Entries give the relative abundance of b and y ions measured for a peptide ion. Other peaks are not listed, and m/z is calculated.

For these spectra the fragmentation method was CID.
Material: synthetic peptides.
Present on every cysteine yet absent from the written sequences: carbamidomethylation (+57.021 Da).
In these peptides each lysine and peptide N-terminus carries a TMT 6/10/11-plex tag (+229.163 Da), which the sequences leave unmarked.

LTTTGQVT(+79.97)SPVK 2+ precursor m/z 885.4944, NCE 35
343.25 9 b1
376.28 26 y1
444.30 5 b2
475.34 2 y2
545.35 8 b3
572.40 36 y3
646.40 13 b4
659.43 100 y4
703.42 4 b5
714.37 1 y11 2+
831.48 18 b6
840.44 7 y5
930.55 22 b7
939.51 1 y6
1124.59 6 y8
1198.59 3 b9
1225.64 4 y9
1295.64 3 b10
1326.69 3 y10
1394.71 9 b11
1427.73 5 y11

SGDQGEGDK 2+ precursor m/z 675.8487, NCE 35
317.20 2 b1
339.19 2 y4 2+
374.22 5 b2
376.28 71 y1
431.73 1 y6 2+
489.25 100 b3
491.30 4 y2
548.32 32 y3
617.31 8 b4
734.39 14 y5
803.37 22 b6
860.39 2 b7
862.45 38 y6
975.42 73 b8
977.47 6 y7
1034.50 6 y8

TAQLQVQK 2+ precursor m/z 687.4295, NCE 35
331.22 25 b1
376.28 84 y1
402.26 25 b2
486.81 19 y6 2+
504.33 56 y2
522.32 6 y7 2+
530.31 66 b3
603.40 100 y3
643.40 69 b4
731.46 44 y4
771.46 50 b5
844.55 44 y5
870.52 34 b6
972.60 25 y6
998.58 31 b7
1043.64 31 y7

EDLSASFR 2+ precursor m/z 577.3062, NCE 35
175.12 8 y1
322.19 3 y2
340.69 2 y6 2+
359.21 18 b1
398.20 3 y7 2+
409.22 6 y3
474.24 96 b2
480.26 49 y4
567.29 10 y5
587.32 12 b3
674.36 44 b4
680.37 100 y6
745.39 26 b5
795.40 20 y7
832.42 28 b6
979.49 18 b7